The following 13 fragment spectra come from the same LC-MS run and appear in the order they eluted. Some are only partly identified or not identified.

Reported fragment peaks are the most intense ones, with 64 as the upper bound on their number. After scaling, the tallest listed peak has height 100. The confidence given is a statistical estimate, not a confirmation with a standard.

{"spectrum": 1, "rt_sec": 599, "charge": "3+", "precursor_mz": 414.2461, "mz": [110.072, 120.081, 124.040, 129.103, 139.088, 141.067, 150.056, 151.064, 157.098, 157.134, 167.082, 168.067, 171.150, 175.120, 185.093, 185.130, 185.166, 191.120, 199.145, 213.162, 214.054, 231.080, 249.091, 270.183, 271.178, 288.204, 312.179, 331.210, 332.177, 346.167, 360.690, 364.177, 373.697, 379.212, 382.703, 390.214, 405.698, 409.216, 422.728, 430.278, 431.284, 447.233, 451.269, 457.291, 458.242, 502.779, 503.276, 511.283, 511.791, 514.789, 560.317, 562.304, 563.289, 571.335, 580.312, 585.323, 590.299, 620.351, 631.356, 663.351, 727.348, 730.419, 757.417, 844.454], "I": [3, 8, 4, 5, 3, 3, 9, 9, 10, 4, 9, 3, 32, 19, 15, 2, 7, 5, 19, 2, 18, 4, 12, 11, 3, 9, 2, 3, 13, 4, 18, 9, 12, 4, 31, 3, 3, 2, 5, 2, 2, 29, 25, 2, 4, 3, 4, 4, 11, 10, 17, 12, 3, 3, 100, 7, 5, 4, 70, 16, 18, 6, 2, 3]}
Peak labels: 457.291 y4, 757.417 y6 +H(ox)F, 379.212 y6++, 844.454 y7 +S, 422.728 y7++, 458.242 y8++ +A, 514.789 y9++ +L, 571.335 y10++ +I, 213.162 b2 +VI, 129.103 y1-H2O, 185.166 a2, 110.072 imm(H), 120.081 imm(F)
Suggested sequence: VILASH(ox)FGRPK (confidence 15%); else VILASHFGRP(ox)K (confidence 15%)
Localization is not certain.

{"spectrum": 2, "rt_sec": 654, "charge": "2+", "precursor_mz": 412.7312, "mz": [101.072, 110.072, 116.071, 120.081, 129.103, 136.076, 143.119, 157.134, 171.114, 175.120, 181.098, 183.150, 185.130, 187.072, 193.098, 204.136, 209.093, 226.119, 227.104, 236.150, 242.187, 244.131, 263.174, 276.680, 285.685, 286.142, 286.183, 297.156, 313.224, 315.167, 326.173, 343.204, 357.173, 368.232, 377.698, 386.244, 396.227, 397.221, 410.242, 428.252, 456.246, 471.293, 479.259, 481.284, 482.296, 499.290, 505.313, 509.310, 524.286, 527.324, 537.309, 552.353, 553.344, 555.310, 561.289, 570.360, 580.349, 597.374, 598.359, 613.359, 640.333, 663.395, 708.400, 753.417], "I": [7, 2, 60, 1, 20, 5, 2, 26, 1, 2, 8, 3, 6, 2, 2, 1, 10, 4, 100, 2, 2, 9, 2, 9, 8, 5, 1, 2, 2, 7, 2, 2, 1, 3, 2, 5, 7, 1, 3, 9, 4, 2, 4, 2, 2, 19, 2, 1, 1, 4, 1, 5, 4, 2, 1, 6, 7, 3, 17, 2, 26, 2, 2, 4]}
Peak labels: 116.071 y1 +P, 227.104 y2 +Q(-nh3), 326.173 y3 +V, 640.333 y6 +KDA, 753.417 y7 +L, 185.130 b2 +AL, 313.224 b3 +K, 428.252 b4 +D, 499.290 b5 +A, 598.359 b6 +V, 209.093 y2-H2O, 410.242 b4-H2O, 481.284 b5-H2O, 580.349 b6-H2O, 157.134 a2, 471.293 a5, 570.360 a6, 143.119 int(AV-CO), 171.114 int(AV), 187.072 int(DA), 242.187 int(LK), 244.131 int(KD), 286.142 int(DAV), 315.167 int(KDA)
Suggested sequence: ALKDAVQ(-nh3)P (confidence 75%)

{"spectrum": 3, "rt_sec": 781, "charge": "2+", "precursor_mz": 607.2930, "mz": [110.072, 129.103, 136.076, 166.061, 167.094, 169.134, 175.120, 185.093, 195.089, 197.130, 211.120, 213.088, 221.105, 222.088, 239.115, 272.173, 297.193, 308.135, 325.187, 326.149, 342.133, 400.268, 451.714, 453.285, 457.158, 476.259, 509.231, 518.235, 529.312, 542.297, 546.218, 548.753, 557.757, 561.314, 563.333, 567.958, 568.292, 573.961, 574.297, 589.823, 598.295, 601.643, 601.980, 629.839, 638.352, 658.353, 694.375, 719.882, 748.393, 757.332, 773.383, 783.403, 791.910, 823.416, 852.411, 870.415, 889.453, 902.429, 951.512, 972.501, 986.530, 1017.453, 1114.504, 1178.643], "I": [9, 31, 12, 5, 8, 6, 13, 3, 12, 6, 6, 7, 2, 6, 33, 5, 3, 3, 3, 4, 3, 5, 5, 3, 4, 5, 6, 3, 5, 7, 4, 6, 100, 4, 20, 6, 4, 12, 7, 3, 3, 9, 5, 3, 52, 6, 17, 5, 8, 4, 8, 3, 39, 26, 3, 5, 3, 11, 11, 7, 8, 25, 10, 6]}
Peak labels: 175.120 y1 +R, 272.173 y2 +P, 400.268 y3 +K, 529.312 y4 +E, 658.353 y5 +E, 773.383 y6 +D, 902.429 y7 +E, 451.714 y7++, 1017.453 y8 +D, 509.231 y8++, 1114.504 y9 +P, 557.757 y9++, 197.130 b2 +VP, 548.753 y9-H2O++, 169.134 a2, 342.133 int(PDE), 457.158 int(PDED)
Suggested sequence: VPDEDEEKPR (confidence 99%)
Calculated mass: 1212.5622 Da; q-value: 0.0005; Protein match: CoB--CoM heterodisulfide reductase 1 iron-sulfur subunit A (DEACI_0457, A0A8S0W1S7); Organism: Acididesulfobacillus acetoxydans

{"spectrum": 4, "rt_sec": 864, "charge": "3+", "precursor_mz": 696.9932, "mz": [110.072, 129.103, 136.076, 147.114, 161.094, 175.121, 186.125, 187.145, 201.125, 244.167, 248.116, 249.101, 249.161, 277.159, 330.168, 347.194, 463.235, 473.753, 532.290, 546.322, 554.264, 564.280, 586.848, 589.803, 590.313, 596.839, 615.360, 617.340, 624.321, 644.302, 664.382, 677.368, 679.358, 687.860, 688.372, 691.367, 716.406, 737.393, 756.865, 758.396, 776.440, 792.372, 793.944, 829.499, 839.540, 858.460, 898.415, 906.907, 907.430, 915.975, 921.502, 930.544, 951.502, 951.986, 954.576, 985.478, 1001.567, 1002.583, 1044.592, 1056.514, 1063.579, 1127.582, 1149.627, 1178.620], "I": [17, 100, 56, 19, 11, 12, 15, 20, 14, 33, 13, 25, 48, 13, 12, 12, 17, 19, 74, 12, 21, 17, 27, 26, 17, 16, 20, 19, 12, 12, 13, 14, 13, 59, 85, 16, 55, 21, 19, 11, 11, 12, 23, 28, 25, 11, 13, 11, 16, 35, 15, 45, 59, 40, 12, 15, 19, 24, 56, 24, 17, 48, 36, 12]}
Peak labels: 147.114 y1 +K, 644.302 y6, 985.478 y10, 1056.514 y11 +A, 756.865 y16++, 792.372 y17++ +A, 906.907 y19++ +DN, 277.159 b2 +YI, 129.103 y1-H2O, 898.415 y19-NH3++, 249.161 a2, 110.072 imm(H), 136.076 imm(Y)
Suggested sequence: YIDNAN(deam)GNGLAGNGLHESGSK (confidence 45%); else YIDNANGN(deam)GLAGNGLHESGSK (confidence 40%)
Localization is not certain.
Protein match: Ribonucleoside-diphosphate reductase (DEACI_0682, A0A8S0VVS0); Organism: Acididesulfobacillus acetoxydans

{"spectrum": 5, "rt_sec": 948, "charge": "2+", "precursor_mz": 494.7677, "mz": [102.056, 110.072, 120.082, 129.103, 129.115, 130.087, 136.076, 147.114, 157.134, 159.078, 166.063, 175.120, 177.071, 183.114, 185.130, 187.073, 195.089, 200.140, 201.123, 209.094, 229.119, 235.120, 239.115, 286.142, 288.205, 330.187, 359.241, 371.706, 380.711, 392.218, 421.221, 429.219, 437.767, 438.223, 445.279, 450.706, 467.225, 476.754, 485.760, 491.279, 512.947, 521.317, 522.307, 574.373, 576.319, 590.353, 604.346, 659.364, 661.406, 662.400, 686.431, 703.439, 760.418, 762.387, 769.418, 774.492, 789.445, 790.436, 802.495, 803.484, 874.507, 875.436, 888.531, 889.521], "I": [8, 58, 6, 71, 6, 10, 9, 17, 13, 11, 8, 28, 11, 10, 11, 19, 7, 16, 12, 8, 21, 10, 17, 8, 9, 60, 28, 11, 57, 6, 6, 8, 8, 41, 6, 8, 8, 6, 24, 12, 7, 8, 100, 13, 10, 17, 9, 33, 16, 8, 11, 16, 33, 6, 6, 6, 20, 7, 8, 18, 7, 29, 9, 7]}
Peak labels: 175.120 y1 +R, 288.205 y2 +I, 359.241 y3 +A, 522.307 y4 +Y, 659.364 y5 +H, 330.187 y5++, 760.418 y6 +T, 380.711 y6++, 875.436 y7 +D, 438.223 y7++, 229.119 b2 +LD, 467.225 b4 +TH, 371.706 y6-H2O++, 429.219 y7-H2O++, 201.123 a2, 485.760 p-H2O++, 157.134 int(AI-CO), 185.130 int(AI), 239.115 int(TH), 110.072 imm(H), 129.115 imm(R), 136.076 imm(Y)
Suggested sequence: LDTHYAIR (confidence 99%)
Calculated mass: 987.5138 Da; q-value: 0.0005; Protein match: Hdr-like menaquinol oxidoreductase iron-sulfur subunit 1 (DEACI_0675, A0A8S0XAK9); Organism: Acididesulfobacillus acetoxydans

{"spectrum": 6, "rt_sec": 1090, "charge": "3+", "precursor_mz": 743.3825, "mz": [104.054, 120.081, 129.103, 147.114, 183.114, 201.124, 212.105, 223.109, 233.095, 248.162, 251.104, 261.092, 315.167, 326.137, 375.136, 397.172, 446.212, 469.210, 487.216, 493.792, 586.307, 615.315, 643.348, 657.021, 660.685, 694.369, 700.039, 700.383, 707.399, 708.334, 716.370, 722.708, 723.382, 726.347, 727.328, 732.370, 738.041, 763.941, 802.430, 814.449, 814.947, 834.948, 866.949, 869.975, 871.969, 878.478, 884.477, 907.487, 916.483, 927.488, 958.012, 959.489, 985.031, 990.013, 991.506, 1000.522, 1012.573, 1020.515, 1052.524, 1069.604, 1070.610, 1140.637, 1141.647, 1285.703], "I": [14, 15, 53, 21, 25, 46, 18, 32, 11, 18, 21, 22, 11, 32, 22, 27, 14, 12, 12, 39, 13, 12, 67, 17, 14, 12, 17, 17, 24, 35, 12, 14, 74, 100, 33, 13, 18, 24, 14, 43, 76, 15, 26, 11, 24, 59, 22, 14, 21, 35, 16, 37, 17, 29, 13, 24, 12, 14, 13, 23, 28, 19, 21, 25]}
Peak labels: 147.114 y1 +K, 248.162 y2 +T, 1012.573 y9, 1069.604 y10 +G, 1140.637 y11 +A, 814.449 y15++, 871.969 y16++ +N(deam), 907.487 y17++ +A, 1000.522 y19++ +DA, 129.103 y1-H2O, 700.383 y13-NH3++, 991.506 y19-H2O++, 326.137 b3-H2O, 397.172 b4-H2O, 201.124 a2, 814.947 y15++ isotope, 1070.610 y10 isotope, 1141.647 y11 isotope
Suggested sequence: EVDAAN(deam)PNYLAGPNTPNKITK (confidence 60%); else EVDAANPN(deam)YLAGPNTPNKITK (confidence 30%)
Localization is not certain.
Protein match: Penicillin-binding protein 1A (DEACI_2858, A0A8S0Y3L3); Organism: Acididesulfobacillus acetoxydans

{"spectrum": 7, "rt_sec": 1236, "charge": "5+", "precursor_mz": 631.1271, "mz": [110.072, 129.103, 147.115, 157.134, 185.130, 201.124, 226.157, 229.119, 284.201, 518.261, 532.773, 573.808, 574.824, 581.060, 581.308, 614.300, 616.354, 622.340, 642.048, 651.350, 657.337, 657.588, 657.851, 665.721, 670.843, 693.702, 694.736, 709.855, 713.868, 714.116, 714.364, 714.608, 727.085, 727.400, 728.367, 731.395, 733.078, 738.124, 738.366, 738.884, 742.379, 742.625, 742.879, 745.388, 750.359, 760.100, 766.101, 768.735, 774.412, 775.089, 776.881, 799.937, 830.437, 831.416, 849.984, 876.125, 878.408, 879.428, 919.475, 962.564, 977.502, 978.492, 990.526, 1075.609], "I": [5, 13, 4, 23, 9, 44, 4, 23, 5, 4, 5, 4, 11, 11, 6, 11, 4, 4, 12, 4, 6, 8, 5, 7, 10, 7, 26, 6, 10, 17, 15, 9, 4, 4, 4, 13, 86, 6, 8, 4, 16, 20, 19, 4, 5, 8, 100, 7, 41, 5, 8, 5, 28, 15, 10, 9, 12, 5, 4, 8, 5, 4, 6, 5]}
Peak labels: 532.773 y9++, 614.300 y10++ +Y, 670.843 y11++ +I, 728.367 y12++ +D, 776.881 y13++ +P, 518.261 y13+++, 830.437 y22+++, 876.125 y23+++ +H, 185.130 b2 +AL, 799.937 b15++, 745.388 b20+++, 714.364 y6-H2O, 157.134 a2, 110.072 imm(H)
Suggested sequence: ALNPEHPVLRGTAQNPDIYFQGREASNR picked at isotope +1 (confidence 90%)
Calculated mass: 3149.5755 Da; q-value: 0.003; Protein match: Pyruvate:ferredoxin oxidoreductase (DEACI_1060, A0A8S0XVN2); Organism: Acididesulfobacillus acetoxydans

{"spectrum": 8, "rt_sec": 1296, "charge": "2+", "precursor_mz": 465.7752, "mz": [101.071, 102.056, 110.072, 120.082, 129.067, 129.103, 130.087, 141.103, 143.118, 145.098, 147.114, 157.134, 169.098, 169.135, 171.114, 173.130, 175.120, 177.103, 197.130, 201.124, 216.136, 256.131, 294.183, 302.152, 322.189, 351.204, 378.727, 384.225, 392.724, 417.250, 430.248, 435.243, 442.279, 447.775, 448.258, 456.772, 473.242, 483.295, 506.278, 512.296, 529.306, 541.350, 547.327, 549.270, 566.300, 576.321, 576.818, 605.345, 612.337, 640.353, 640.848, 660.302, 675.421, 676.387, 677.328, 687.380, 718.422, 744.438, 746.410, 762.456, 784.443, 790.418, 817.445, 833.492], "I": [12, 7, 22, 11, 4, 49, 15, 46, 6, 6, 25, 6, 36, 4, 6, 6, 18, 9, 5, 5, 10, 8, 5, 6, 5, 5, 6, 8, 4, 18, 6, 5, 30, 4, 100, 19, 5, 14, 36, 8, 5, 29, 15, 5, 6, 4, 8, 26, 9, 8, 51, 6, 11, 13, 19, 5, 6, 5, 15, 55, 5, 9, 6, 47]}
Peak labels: 147.114 y1 +K, 294.183 y2 +F, 351.204 y3 +G, 448.258 y4 +P, 547.327 y5 +V, 675.421 y6 +K, 762.456 y7 +S, 833.492 y8 +A, 417.250 y8++, 169.098 b2 +PA, 256.131 b3 +S, 384.225 b4 +K, 483.295 b5 +V, 784.443 b8 +PGF, 392.724 b8++, 129.103 y1-H2O, 130.087 y1-NH3, 430.248 y4-H2O, 744.438 y7-H2O, 141.103 a2, 456.772 p-H2O++, 169.135 int(VP-CO), 197.130 int(VP), 216.136 int(SK), 302.152 int(PGF), 120.082 imm(F)
Suggested sequence: PASKVPGFK (confidence 99%)
Calculated mass: 929.5335 Da; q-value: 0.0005; Protein match: Bacterial DNA-binding protein (DEACI_0534, A0A8S0X396); Organism: Acididesulfobacillus acetoxydans

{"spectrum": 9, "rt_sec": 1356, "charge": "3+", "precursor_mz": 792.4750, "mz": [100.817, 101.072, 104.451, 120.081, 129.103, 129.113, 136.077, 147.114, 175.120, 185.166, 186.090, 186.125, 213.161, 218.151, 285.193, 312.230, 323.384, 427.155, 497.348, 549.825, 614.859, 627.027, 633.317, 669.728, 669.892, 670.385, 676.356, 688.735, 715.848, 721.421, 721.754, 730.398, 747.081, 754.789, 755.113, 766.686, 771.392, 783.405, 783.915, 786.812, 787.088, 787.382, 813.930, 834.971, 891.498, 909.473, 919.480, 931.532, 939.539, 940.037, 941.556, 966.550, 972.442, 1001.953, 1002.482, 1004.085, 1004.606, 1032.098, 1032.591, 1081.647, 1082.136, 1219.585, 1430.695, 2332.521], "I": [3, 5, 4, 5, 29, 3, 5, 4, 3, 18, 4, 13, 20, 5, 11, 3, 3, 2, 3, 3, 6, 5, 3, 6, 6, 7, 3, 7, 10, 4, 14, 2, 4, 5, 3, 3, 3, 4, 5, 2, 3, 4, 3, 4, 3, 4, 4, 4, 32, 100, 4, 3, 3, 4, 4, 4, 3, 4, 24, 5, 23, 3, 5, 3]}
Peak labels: 175.120 y1 +R, 670.385 y12++, 834.971 y15++ +TLD, 891.498 y16++ +L, 940.037 y17++ +P, 1004.085 y18++ +K, 1032.591 y19++ +G, 1082.136 y20++ +V, 721.754 y20+++, 213.161 b2 +LV, 312.230 b3 +V, 497.348 b5 +GK, 931.532 y17-NH3++, 185.166 a2, 186.125 int(GK), 285.193 int(VGK), 101.072 imm(Q), 129.113 imm(R)
Suggested sequence: LVVGKPLTLDQLKAPEGVAN(deam)RR (confidence 40%); else LVVGKPLTLDQ(deam)LKAPEGVANRR (confidence 35%)
Localization is not certain.

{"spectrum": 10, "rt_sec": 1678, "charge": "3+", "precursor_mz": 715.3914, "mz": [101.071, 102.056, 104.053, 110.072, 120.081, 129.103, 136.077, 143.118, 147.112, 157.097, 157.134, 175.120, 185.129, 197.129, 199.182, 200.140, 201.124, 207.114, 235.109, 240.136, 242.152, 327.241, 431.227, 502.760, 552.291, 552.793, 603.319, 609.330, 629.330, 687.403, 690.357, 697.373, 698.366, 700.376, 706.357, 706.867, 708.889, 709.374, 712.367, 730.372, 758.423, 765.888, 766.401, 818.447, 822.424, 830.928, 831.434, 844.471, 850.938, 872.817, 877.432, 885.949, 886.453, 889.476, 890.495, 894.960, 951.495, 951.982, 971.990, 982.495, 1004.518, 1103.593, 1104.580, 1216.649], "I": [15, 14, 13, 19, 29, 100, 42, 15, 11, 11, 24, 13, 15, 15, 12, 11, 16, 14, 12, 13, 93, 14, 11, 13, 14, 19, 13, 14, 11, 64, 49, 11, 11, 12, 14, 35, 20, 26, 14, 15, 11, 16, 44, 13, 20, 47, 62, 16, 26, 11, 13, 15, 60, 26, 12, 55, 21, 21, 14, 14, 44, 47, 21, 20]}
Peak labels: 175.120 y1 +R, 603.319 y7, 690.357 y8 +S, 818.447 y9 +K, 889.476 y10 +A, 1004.518 y11 +D, 502.760 y11++, 1103.593 y12 +V, 552.291 y12++, 1216.649 y13 +I, 708.889 y15++ +SL, 766.401 y16++ +D, 830.928 y17++ +E, 894.960 y18++ +Q, 951.495 y19++ +L, 242.152 b3 +AGL, 700.376 y15-NH3++, 822.424 y17-NH3++, 885.949 y18-H2O++, 886.453 y18-NH3++, 101.071 a2, 709.374 p-NH3+++, 129.103 int(GV-CO), 157.097 int(GV), 200.140 int(AK), 201.124 int(SL), 102.056 imm(E), 552.793 y12++ isotope, 831.434 y17++ isotope
Suggested sequence: AGLLQEDSLIVDAKSGVSGAGR picked at isotope +1 (confidence 99%)
Calculated mass: 2142.1281 Da; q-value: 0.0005; Protein match: N-acetyl-gamma-glutamyl-phosphate reductase (argC, A0A8S0Y235); Organism: Acididesulfobacillus acetoxydans

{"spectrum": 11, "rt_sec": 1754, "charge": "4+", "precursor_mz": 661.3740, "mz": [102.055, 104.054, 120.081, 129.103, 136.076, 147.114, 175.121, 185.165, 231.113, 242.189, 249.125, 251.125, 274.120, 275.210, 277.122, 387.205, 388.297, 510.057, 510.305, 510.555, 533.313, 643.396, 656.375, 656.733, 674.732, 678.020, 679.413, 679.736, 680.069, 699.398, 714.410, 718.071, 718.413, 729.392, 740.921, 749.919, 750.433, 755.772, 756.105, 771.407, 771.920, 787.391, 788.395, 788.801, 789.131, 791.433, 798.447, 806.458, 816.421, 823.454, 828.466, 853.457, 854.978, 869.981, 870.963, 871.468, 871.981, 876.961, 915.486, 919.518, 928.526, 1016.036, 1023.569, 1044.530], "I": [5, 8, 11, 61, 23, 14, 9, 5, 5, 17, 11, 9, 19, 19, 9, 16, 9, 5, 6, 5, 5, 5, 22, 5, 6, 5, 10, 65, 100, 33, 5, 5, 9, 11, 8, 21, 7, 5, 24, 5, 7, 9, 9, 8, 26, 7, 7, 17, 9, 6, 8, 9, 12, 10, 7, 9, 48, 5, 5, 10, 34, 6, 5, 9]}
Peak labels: no ion series assigned
Suggested sequence: none found

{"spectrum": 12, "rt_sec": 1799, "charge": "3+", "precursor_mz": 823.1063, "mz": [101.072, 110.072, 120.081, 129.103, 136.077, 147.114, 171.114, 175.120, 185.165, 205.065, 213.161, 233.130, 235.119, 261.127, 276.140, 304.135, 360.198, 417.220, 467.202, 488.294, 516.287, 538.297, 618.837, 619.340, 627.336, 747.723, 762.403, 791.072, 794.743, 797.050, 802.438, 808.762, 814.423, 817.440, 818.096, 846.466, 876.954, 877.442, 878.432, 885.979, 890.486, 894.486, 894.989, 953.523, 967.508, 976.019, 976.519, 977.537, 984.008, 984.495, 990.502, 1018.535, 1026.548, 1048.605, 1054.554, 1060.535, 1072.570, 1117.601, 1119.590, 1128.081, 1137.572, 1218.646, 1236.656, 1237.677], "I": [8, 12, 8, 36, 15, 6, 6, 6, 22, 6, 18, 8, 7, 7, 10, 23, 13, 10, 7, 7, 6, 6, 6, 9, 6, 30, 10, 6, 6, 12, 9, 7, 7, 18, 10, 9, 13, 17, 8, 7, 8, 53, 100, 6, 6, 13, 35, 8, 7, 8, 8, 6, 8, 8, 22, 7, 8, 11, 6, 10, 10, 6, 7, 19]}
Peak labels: 147.114 y1 +K, 762.403 y7, 877.442 y8 +D, 990.502 y9 +L, 1137.572 y10 +F, 894.486 y17++, 976.019 y18++ +Y, 213.161 b2 +VI, 360.198 b3 +M(ox), 417.220 b4 +G, 516.287 b5 +V, 129.103 y1-H2O, 885.979 y17-NH3++, 967.508 y18-NH3++, 185.165 a2, 488.294 a5, 304.135 int(M(ox)GV), 467.202 int(M(ox)GVY), 101.072 imm(Q), 120.081 imm(F), 136.077 imm(Y), 894.989 y17++ isotope, 976.519 y18++ isotope
Suggested sequence: VIM(ox)GVYPPSAGKIFLDGQDITTK picked at isotope +1 (confidence 90%)
Calculated mass: 2465.2876 Da; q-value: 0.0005; Protein match: ABC transporter (DEACI_2398, A0A8S0X5K1); Organism: Acididesulfobacillus acetoxydans

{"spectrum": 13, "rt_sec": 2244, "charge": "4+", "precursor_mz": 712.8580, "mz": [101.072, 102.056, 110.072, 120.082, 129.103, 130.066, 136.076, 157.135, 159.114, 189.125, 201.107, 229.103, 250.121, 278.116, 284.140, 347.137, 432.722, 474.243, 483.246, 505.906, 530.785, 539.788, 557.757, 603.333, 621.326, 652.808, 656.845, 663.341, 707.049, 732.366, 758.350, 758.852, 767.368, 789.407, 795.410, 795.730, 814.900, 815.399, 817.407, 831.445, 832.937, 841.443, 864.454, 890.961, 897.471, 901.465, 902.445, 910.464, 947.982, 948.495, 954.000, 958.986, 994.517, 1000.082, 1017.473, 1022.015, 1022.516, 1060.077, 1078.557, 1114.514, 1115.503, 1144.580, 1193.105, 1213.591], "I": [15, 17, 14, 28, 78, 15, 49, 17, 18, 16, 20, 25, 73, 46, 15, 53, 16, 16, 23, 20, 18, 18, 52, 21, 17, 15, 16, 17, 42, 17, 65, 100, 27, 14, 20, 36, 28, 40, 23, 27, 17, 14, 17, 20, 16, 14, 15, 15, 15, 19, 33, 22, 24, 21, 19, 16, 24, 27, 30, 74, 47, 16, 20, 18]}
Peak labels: 902.445 y7, 1017.473 y8 +D, 1114.514 y9 +P, 557.757 y9++, 1213.591 y10 +V, 1022.015 y18++, 1078.557 y19++ +I, 795.410 y21+++ +PM, 278.116 b2 +NY, 347.137 b3-H2O, 250.121 a2, 102.056 imm(E), 136.076 imm(Y), 1022.516 y18++ isotope
Suggested sequence: NYSVPMIGSMIKAIEVPDEDEEKPR picked at isotope +1 (confidence 90%)
Calculated mass: 2846.3830 Da; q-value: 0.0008; Protein match: CoB--CoM heterodisulfide reductase 1 iron-sulfur subunit A (DEACI_0457, A0A8S0W1S7); Organism: Acididesulfobacillus acetoxydans

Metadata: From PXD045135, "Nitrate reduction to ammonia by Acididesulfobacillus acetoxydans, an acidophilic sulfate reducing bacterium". Species: Acididesulfobacillus acetoxydans. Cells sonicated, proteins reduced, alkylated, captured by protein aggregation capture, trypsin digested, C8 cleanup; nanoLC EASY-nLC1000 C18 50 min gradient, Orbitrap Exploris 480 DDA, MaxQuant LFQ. Sample details: strain: DSM 29876; material: cells; medium: anoxic basal medium with glycerol and yeast extract; time: mid-exponential phase; treatment: sulfate as electron acceptor (20 mM sulfate). Digestion: trypsin. Mass spectrometer Orbitrap Exploris 480, fragmentation HCD.